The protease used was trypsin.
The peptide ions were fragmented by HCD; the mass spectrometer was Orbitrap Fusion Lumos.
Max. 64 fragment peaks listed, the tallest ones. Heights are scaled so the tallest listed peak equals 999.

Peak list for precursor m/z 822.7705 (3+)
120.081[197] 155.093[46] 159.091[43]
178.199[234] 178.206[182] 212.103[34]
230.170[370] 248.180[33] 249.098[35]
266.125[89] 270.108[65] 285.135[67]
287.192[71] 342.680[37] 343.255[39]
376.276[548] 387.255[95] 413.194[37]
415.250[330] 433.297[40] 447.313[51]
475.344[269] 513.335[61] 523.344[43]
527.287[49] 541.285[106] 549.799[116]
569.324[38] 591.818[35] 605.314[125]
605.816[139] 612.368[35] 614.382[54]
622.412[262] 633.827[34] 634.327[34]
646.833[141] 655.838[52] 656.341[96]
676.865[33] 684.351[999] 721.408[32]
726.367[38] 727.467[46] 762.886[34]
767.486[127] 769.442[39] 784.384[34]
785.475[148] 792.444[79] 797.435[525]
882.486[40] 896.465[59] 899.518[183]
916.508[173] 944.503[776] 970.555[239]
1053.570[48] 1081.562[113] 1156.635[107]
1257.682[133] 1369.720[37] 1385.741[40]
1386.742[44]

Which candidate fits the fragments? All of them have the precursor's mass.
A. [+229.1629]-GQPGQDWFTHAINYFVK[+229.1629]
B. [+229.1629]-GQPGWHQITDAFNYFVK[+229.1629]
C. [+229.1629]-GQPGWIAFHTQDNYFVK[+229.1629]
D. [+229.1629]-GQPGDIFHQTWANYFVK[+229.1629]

The peptide is [+229.1629]-GQPGDIFHQTWANYFVK[+229.1629] (D). b and y ions with a match: 9 for A, 9 for B, 9 for C and 19 for D.

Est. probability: 0.99
Marked peaks:
ion	m/z
imm(F)	120.081
imm(W)	159.091
intact tag	230.170
int HQ	266.125
int PGD	270.108
int FH	285.135
b1	287.192
y1	376.276
a2	387.255
int FHQ	413.194
b2	415.250
y2	475.344
b8(2+)	541.285
b4	569.324
b9(2+)	605.314
b9(2+) isotope	605.816
y3	622.412
b10-H2O(2+)	646.833
b10(2+)	655.838
b5	684.351
a6	769.442
y4	785.475
b6	797.435
y5-NH3	882.486
y5	899.518
a7	916.508
b7	944.503
y6	970.555
a8	1053.570
b8	1081.562
y7	1156.635
y8	1257.682
y9	1385.741
y9 isotope	1386.742